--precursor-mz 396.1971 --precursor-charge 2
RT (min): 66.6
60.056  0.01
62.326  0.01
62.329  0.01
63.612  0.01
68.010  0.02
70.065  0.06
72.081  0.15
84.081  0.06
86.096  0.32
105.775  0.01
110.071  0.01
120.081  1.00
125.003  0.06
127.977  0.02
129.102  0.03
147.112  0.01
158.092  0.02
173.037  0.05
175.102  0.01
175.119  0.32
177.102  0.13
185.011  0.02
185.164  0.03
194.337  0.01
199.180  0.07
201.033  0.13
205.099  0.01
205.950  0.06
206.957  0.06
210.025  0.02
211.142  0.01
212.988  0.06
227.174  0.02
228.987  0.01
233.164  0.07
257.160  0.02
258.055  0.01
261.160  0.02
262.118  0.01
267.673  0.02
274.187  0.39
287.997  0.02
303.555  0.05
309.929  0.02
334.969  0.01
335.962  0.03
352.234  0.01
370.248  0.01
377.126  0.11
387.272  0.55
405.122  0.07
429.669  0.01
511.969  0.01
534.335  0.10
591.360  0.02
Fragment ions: y(1)+ +R at 175.119; y(2)+ +V at 274.187; y(3)+ +L at 387.272; y(4)+ +F at 534.335; y(4)++ at 267.673; y(5)+ +G at 591.360; b(2)+ +C[+39.9949]G at 201.033; b(3)+ +G at 258.055; b(4)+ +F at 405.122; y(1)-NH3+ at 158.092; y(2)-NH3+ at 257.160; y(3)-NH3+ at 370.248; a(2)+ at 173.037; a(4)+ at 377.126; internal GF-CO at 177.102; internal GF at 205.099; internal FL-CO at 233.164; internal FL at 261.160; internal GGF at 262.118; V immonium at 72.081; L/I immonium at 86.096; F immonium at 120.081
Match: C[+39.9949]GGFLVR, probability 0.65

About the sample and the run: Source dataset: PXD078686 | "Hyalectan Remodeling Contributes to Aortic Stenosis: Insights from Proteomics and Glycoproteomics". Sample origin: Homo sapiens. Sample conditions: material: aortic valve leaflet; extract: 4 M guanidine hydrochloride extract (core matrisome), deglycosylated. enzyme=trypsin. The instrument was Q Exactive HF, and the fragmentation method was HCD.